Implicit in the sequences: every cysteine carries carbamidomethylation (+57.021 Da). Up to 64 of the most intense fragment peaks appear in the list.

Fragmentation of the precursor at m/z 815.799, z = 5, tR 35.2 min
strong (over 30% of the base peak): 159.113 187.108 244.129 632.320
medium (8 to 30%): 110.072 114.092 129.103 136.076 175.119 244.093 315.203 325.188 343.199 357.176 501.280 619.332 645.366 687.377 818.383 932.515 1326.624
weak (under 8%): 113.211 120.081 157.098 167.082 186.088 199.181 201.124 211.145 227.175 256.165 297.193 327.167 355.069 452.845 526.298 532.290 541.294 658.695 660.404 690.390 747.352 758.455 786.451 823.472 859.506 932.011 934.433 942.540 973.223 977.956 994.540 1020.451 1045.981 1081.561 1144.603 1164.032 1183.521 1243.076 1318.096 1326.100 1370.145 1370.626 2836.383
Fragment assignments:
110.07: imm. H
129.10: internal VG-28
136.08: imm. Y
157.10: internal VG
159.11: a2
175.12: y1
187.11: b2
201.12: internal VT
244.13: b3
256.17: internal VGV
315.20: a4
325.19: b4-18
327.17: internal ASPA
343.20: b4
501.28: y5
632.32: y6
747.35: y7
818.38: y8
1020.45: y10
1045.98: y18^2
1183.52: y11
1326.10: y24^2
Candidate: SVGVVTTTRVQHASPAGTYAHTVNRNWYSDADMPASAR isolated at M+1 (prob. 85%); else other (prob. 15%)
Mods: none | Formula: C174H269N55O57S | Protein's organism: Homo sapiens | Neutral mass: 4073.959 Da (M+1 peak)

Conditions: Biological source: Homo sapiens. For digestion, trypsin was used. The method of fragmentation was HCD.